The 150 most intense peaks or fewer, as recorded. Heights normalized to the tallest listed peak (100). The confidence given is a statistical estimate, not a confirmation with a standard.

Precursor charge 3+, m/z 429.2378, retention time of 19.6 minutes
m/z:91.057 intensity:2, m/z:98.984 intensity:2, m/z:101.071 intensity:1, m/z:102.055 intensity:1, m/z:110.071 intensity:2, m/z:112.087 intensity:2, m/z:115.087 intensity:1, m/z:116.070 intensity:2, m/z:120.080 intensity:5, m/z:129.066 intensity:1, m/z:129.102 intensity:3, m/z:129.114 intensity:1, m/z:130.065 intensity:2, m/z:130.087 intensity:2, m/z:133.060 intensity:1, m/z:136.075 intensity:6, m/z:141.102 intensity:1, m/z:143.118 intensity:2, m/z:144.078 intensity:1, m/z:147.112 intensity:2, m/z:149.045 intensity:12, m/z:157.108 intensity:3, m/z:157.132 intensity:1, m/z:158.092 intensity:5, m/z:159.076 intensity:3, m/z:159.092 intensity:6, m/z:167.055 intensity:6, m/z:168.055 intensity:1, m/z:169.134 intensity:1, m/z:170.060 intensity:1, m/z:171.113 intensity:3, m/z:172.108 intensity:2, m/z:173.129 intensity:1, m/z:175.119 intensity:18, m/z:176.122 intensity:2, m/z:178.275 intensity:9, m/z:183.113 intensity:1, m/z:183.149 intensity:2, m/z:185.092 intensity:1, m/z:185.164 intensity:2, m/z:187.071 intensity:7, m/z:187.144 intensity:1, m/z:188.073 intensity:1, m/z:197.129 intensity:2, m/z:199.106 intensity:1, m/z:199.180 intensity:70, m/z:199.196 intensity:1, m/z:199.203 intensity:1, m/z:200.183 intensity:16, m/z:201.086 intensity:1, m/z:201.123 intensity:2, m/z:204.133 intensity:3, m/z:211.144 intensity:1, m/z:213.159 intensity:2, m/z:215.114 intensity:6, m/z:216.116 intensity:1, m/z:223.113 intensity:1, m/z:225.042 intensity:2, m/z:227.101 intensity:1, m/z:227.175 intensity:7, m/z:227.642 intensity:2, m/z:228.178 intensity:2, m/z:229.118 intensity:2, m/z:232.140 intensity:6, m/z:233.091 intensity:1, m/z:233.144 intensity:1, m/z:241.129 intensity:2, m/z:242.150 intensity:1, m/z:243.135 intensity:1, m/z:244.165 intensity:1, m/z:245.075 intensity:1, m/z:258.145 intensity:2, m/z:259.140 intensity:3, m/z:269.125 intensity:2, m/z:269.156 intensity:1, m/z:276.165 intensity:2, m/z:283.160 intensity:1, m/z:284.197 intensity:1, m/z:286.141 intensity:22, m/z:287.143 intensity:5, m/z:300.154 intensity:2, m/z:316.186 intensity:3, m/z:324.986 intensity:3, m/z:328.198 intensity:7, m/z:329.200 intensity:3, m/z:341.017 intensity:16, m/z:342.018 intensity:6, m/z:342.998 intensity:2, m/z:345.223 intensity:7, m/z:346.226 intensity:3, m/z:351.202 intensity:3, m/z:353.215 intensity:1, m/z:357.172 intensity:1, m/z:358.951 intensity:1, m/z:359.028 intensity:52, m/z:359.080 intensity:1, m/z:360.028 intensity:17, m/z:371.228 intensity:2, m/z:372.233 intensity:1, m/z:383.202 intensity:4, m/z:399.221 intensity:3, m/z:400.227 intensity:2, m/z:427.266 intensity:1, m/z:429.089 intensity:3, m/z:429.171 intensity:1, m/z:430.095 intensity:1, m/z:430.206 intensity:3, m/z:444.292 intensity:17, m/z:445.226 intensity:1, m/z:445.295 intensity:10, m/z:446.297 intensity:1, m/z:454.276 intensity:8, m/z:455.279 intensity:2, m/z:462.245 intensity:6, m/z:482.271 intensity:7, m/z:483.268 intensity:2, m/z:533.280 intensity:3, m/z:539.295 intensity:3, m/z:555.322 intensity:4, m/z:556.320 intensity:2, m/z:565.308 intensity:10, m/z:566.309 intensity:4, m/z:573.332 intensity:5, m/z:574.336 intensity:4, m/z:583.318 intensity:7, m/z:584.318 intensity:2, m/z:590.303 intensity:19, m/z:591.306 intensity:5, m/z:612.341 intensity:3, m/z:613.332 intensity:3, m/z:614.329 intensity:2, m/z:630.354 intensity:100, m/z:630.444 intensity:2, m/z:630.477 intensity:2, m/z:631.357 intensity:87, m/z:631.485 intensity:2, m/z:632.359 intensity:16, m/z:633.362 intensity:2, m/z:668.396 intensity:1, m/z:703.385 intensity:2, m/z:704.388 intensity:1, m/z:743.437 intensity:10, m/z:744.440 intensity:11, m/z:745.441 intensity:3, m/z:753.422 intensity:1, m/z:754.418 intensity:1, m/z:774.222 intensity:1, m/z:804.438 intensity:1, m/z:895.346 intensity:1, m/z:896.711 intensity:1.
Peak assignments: 175.119 = y1, 276.165 = y2, 462.245 = y3, 533.280 = y4, 590.303 = y5, 703.385 = y6, 804.438 = y7, 383.202 = b3, 482.271 = b4, 583.318 = b5, 753.422 = b7, 157.108 = y1-H2O, 158.092 = y1-NH3, 259.140 = y2-NH3, 223.113 = y3-NH3^2+, 269.125 = b2-NH3, 283.160 = b5-H2O^2+, 129.114 = a1, 454.276 = a4, 555.322 = a5, 102.055 = immonium E, 112.087 = immonium R-NH3, 159.092 = immonium W, 176.122 = y1 13C, 455.279 = a4 13C, 556.320 = a5 13C, 584.318 = b5 13C, 591.306 = y5 13C, 704.388 = y6 13C
Call: REPVTLGAWTR (confidence 0.99)
Modifications: none
Formula: C57H92N18O16
Calculated mass: 1284.6939 Da
Source protein: Agrin (AGRN, O00468)
Residues: 1716-1726
Taxon: Homo sapiens
Precursor neutral mass: 1284.692 Da

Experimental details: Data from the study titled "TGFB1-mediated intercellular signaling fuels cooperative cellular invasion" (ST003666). The specimen is from Homo sapiens. Sample conditions: material: conditioned medium; strain: follower subpopulation. The peptides result from digestion with trypsin. MS2 spectra: HCD, acquired on Thermo Orbitrap Fusion Lumos Tribrid.